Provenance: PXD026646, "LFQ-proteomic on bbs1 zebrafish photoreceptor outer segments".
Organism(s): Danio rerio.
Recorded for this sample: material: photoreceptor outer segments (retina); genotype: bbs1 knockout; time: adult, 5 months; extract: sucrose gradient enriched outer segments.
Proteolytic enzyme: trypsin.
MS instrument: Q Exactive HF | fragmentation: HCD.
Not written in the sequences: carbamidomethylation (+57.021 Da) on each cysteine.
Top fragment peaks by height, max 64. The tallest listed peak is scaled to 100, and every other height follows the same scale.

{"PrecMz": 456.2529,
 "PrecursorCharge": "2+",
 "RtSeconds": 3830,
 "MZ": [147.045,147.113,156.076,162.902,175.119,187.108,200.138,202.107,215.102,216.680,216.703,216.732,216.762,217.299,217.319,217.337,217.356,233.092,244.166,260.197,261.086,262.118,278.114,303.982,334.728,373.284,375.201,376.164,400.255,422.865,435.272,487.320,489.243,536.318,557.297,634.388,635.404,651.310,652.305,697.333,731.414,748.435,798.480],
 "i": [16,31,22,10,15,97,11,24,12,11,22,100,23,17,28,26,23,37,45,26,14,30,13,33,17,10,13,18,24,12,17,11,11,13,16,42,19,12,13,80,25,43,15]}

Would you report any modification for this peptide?
Modifications to report: none.

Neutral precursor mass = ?
910.491 Da = 2 × (m/z − 1.00728).

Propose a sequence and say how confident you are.
YNFNIIK [99%]

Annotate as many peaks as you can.
147.113 -> y1; 244.166 -> y4^2+; 260.197 -> y2; 261.086 -> b2-NH3; 278.114 -> b2; 373.284 -> y3; 375.201 -> internal FNI; 376.164 -> internal NFN; 487.320 -> y4; 489.243 -> internal NFNI; 634.388 -> y5; 652.305 -> b5; 731.414 -> y6-NH3; 748.435 -> y6

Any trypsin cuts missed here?
No.

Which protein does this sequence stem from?
Peripherin 2-like b (prph2lb, A9JRF5), residues 317 to 323.